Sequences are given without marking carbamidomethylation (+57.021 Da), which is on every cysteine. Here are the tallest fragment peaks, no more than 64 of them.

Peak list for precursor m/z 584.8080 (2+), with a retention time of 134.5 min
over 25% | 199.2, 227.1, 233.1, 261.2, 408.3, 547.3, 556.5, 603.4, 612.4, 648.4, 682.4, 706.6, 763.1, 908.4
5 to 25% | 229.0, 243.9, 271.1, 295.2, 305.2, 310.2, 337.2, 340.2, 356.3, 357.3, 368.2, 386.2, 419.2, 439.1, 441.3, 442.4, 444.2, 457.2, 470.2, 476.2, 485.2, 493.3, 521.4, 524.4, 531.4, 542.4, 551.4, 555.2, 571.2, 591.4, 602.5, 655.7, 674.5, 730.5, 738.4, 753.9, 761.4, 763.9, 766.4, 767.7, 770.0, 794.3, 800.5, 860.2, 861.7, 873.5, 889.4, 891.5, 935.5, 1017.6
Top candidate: IFFITDDAAR
Reliability: strong
Lower-ranked matches: none found
Precursor mass error: +7.7 ppm; Matched intensity: 21%; Precursor neutral mass: 1167.601 Da; Stretches of unproven order: I1-F2, D6-R10
Fragment ions:
261.2 b2
408.3 b3
493.3 a4
521.4 b4
547.3 y5
648.4 y6
761.4 y7
891.5 y8-NH3
908.4 y8

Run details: The sample analysed here came from Leishmania donovani. Deep proteome profiling of Leishmania donovani HU3 promastigotes used for proteogenomic re-annotation of the genome, including new protein-coding genes, N-terminal extensions and post-translational modifications. A single cultured sample was digested by different procedures (S-Trap or in-gel, trypsin or chymotrypsin) and analysed by LC-MS/MS; there are no experimental groups. The proteins underwent trypsin digestion. Instrument for these spectra: LTQ Orbitrap Velos. Expect fragment mass errors of up to 0.5 m/z.